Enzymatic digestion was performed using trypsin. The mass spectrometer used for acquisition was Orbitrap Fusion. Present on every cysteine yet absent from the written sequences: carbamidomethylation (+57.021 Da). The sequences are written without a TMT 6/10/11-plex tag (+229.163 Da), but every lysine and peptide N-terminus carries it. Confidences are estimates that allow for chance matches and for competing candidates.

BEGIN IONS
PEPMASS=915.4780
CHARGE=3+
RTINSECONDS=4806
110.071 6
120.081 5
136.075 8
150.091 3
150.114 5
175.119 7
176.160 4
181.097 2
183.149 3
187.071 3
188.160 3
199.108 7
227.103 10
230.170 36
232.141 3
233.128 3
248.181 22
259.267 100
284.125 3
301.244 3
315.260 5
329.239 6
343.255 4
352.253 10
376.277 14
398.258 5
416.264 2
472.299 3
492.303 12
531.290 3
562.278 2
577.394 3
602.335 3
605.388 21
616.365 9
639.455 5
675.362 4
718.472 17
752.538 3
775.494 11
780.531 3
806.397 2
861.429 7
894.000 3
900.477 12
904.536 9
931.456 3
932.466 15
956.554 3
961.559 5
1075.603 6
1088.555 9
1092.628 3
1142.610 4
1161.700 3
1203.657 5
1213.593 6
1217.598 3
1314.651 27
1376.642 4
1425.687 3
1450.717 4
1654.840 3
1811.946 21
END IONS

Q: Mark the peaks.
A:
175.119 y1
232.141 y2
562.278 y5
675.362 y6
861.429 y8
932.466 y9
1088.555 y11
1217.598 y12
1314.651 y13
329.239 b1
492.303 b2
605.388 b3
718.472 b4
775.494 b5
904.536 b6
961.559 b7
1075.603 b8
1203.657 b9
1425.687 y14-NH3
301.244 a1
577.394 a3
284.125 internal-PEG
136.075 imm Y
230.170 whole tag

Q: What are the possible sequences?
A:
1) VYILGEGNQVQPEGVAGELCVAGR (99%)

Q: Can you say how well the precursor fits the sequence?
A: Computed m/z 915.4795, giving -1.6 ppm error.

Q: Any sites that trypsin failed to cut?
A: It has none.